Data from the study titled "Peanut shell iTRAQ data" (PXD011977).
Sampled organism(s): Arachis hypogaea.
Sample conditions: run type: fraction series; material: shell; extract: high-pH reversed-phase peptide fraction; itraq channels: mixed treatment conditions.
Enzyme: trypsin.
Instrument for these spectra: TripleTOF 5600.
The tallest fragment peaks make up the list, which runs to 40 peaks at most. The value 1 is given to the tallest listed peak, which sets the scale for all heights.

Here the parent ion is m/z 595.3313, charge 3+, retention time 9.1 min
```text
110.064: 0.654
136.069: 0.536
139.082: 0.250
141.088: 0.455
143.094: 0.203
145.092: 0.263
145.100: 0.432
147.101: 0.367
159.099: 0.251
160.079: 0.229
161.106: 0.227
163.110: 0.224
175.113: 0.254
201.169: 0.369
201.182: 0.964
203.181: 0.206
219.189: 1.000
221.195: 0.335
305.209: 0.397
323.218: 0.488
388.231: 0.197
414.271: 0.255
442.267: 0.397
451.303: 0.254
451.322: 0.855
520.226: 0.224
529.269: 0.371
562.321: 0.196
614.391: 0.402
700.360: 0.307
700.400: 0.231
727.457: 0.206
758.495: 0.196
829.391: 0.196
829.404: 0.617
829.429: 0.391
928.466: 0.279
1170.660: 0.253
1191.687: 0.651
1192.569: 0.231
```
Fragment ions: 305.209: cleaved tag, 414.271: a1, 442.267: b1, 451.322: y1, 529.269: b8++, 562.321: y7-H2O++, 700.360: b5, 727.457: y3, 829.404: b6, 928.466: b7
Rank 1: [+304.2054]-HSGGGEVELYK[+304.2054]
Match probability: 0.99
Elemental formula: C65[13C]14H126N20[15N]2O24
Monoisotopic mass: 1782.9726 Da
Explained intensity: 26%
Backbone bonds with an ion: 6 of 10
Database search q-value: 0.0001
Observed mass: 1782.972 Da
Residues the ladder does not order: S2-G5, L9-Y10